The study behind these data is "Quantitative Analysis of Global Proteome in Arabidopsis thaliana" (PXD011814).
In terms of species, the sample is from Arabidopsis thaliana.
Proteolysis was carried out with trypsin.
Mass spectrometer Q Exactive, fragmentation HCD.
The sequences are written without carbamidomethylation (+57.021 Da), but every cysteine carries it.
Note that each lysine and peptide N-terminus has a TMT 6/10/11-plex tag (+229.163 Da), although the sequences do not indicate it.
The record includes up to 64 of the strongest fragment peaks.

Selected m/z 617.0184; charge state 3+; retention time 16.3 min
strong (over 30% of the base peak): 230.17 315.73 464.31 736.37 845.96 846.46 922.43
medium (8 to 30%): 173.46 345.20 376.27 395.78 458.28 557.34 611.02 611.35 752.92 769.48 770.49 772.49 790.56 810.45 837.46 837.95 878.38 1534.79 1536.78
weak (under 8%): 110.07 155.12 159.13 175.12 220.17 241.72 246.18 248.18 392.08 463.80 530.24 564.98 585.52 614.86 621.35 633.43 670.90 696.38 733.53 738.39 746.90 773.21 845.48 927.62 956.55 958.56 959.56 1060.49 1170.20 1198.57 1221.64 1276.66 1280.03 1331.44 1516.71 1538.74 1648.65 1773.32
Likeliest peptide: DLYDADHGKK 0.99
Modified residues: only the fixed ones
Monoisotopic mass: 1848.0350 Da
Precursor error: -0.9 ppm
Intensity explained: 47%
Bonds covered: 8 of 9
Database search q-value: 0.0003
Residues the ladder does not order: A5-D6
Marked peaks:
- 110.07: Imm-H
- 230.17: tag ion
- 345.20: b1
- 376.27: y1
- 395.78: y3^2
- 458.28: b2
- 464.31: y4^2
- 557.34: y6^2
- 611.02: p-H2O^3
- 611.35: p-NH3^3
- 614.86: y7^2
- 621.35: b3
- 696.38: y8^2
- 733.53: y2
- 736.37: b4
- 752.92: y9^2
- 790.56: y3
- 922.43: b6
- 927.62: y4